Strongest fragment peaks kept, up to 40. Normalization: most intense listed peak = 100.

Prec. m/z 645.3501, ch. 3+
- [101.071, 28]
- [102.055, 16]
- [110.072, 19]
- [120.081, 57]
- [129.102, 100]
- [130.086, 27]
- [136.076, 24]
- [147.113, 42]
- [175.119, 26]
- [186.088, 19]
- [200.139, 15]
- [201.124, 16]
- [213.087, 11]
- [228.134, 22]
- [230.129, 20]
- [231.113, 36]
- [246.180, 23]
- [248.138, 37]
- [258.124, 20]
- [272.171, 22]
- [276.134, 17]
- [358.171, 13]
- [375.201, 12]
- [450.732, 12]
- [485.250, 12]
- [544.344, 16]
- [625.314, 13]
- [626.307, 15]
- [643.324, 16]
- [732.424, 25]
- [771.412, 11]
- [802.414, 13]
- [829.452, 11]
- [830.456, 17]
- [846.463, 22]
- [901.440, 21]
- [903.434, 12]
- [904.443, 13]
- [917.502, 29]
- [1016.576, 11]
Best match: QFVQSAKEVANSTANLVK
Chance of being right: 0.99
Could also be: -
Modified residues: none | Formula: C84H140N24O28 | Theoretical neutral mass: 1933.0269 Da | Share of listed intensity explained: 70% | Backbone bonds with an ion: 9 of 17 | Protein match: Talin-1 (TLN1, Q9Y490) | Residues: 1524-1541 | Protein's organism: Homo sapiens | Measured neutral mass: 1933.028 Da | Residues whose order the peaks leave open: Q1-F2, Q4-E8, S12-T13, A14-L16
What each peak is: a1 (101.071), imm(E) (102.055), imm(F) (120.081), y1-H2O (129.102), y1-NH3 (130.086), y1 (147.113), int(AN) (186.088), int(AK) (200.139), int(VQ) (228.134), y2 (246.180), a2 (248.138), b2-H2O (258.124), b2 (276.134), b3-NH3 (358.171), b3 (375.201), b8-H2O²⁺ (450.732), b4-H2O (485.250), y5 (544.344), b6-H2O (643.324), y7 (732.424), b7-H2O (771.412), y8 (846.463), b8-NH3 (901.440), y9 (917.502), y10 (1016.576)

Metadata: Species sampled: Homo sapiens. The sample: material: peripheral blood mononuclear cells; treatment: untreated control; extract: cytoplasmic proteins; method: LC-MS/MS, Q Exactive. Proteolysis: trypsin. Ions fragmented via HCD.